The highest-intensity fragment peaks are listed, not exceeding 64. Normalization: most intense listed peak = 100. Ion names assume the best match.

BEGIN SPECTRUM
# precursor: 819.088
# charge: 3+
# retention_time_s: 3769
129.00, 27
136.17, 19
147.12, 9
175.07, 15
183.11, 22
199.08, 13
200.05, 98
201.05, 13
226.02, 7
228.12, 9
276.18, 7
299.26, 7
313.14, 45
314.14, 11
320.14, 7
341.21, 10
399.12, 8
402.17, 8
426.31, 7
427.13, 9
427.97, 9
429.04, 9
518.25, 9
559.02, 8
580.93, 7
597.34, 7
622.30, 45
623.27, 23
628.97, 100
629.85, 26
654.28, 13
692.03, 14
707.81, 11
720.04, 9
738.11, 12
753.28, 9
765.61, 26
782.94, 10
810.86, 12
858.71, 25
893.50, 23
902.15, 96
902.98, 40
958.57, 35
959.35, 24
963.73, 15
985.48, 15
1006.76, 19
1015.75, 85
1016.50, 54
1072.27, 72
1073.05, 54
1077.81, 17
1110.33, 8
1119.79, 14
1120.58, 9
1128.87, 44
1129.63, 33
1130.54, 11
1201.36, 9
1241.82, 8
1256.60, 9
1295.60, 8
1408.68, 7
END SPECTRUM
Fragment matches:
175.07: y(1)+ +R
622.30: y(6)+
1256.60: y(11)+
628.97: y(11)++
765.61: y(14)++ +SAD
858.71: y(15)++ +W
902.15: y(16)++ +S
958.57: y(17)++ +I
1015.75: y(18)++ +N
1072.27: y(19)++ +I
1128.87: y(20)++ +I
200.05: b(2)+ +AQ
313.14: b(3)+ +I
426.31: b(4)+ +I
183.11: b(2)-NH3+
738.11: b(13)-H2O++
985.48: a(9)+
1119.79: y(10)+ or y(20)-H2O++
623.27: y(6)+ iso1
Rank 1: AQIINISWSADHRIIDGATMSR
P(correct): 99%
Alternatives: nothing close
Molecular formula: C105H171N33O33S; Share of listed intensity explained: 55%; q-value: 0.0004; Precursor neutral mass: 2454.242 Da; Order taken from the database: A1-Q2, S9-D11, H12-D16, G17-S21

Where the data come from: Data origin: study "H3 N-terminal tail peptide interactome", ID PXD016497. In terms of species, the sample is from Xenopus laevis. Experimental condition: material: egg extract; extract: biotinylated H3.3 N-terminal tail peptide pull-down, streptavidin beads. Peptides were produced with trypsin as the protease. Instrument: Orbitrap Fusion; fragmentation: HCD. Fragment tolerance: 0.5 m/z.